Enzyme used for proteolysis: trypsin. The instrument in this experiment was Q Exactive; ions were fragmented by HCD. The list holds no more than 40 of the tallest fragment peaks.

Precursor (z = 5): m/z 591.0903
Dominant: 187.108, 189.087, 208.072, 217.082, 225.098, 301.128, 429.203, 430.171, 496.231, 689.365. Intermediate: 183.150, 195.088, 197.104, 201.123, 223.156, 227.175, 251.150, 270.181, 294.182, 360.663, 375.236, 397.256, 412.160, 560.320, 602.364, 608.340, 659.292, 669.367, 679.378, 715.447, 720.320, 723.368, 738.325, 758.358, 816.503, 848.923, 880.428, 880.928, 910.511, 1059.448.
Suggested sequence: SHPNFHYVEGDISIHTEWIEYHIK (uncertain, 60%)
Neutral mass: 2950.415 Da
Peaks accounted for: 225.098 b2, 430.171 int EYH, 689.365 y5, 496.231 int HPNF, 560.320 y4, 197.104 a2, 659.292 int PNFHY, 720.320 b6, 397.256 y3, 360.663 b6++, 412.160 int EYH-H2O, 758.358 int PNFHYV